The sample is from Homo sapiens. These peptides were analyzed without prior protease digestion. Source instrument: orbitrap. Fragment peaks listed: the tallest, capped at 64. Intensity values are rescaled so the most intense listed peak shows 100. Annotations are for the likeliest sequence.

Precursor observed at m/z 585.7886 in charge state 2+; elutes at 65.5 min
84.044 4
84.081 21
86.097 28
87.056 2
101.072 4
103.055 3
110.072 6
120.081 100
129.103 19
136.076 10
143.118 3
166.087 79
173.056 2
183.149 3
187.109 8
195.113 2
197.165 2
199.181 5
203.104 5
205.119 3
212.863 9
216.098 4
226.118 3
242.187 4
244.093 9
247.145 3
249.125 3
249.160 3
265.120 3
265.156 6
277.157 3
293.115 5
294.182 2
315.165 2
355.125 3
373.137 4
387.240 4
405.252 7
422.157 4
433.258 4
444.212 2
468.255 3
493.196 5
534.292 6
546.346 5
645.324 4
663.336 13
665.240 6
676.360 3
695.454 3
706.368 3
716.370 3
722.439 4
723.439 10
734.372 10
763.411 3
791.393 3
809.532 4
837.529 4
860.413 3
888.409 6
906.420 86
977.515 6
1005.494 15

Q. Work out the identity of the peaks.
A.
84.04  imm(E-H2O)
84.08  imm(K-NH3)
86.10  imm(L/I)
120.08  imm(F)
136.08  imm(Y)
166.09  y1
173.06  internal-GD
242.19  b2
244.09  internal-AGD
247.15  y2-H2O
249.16  internal-LY-CO
265.12  internal-YE-CO
265.16  y2
277.16  internal-LY
293.12  internal-YE
373.14  internal-EAGD
387.24  b3-H2O
405.25  b3
422.16  internal-YEE
493.20  internal-YEEA
534.29  b4
645.32  b5-H2O
663.34  b5
716.37  b6-H2O
734.37  b6
791.39  b7
888.41  b8-H2O
906.42  b8
1005.49  b9

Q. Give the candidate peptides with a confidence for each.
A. KLYEEAGDVF
Match probability: 99%
Other possibilities: none found

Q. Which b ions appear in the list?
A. b2, b3, b4, b5, b6, b7, b8 and b9.

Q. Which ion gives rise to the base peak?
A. The ion imm(F) accounts for m/z 120.081: the immonium ion of phenylalanine.

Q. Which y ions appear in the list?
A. y1 and y2.